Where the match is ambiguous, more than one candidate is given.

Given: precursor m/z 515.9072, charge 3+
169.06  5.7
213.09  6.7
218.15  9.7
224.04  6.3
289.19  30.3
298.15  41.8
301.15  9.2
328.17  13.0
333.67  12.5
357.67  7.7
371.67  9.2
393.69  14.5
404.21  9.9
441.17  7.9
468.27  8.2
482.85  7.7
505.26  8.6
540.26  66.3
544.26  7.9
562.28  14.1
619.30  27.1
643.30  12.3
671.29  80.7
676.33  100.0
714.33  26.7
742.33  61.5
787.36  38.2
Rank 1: GGGRPDMAQGGGTDAAK
Probability: 99%
PTMs: none
Calculated mass: 1544.7002 Da
Precursor error: -0.2 ppm
Share of listed intensity explained: 84%
Bond coverage: 11 of 16
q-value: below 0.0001
Protein match: Alanine--tRNA ligase (alaS, Q9I553)
Position in protein: 842-858
Organism: Pseudomonas aeruginosa
Precursor neutral mass: 1544.700 Da
Annotation: 676.33 (y8+) | 671.29 (b7+) | 540.26 (b6+) | 742.33 (b8+) | 787.36 (y9-NH3+) | 289.19 (y3+) | 619.30 (y7+) | 714.33 (a8+) | 393.69 (y9-H2O++) | 562.28 (y6+) | 328.17 (b4+) | 643.30 (a7+) | 404.21 (y4+) | 218.15 (y2+) | 301.15 (y7-H2O++) | 371.67 (b8++) | 505.26 (y5+) | 213.09 (internal PD)

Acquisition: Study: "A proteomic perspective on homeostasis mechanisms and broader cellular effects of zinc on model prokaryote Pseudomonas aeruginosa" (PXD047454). The sample was sourced from Pseudomonas aeruginosa PAO1. Experimental condition: material: cells; medium: M9 minimal medium; time: 16 h (mid-log phase). Digestion was done with trypsin. Instrument of acquisition: Q Exactive.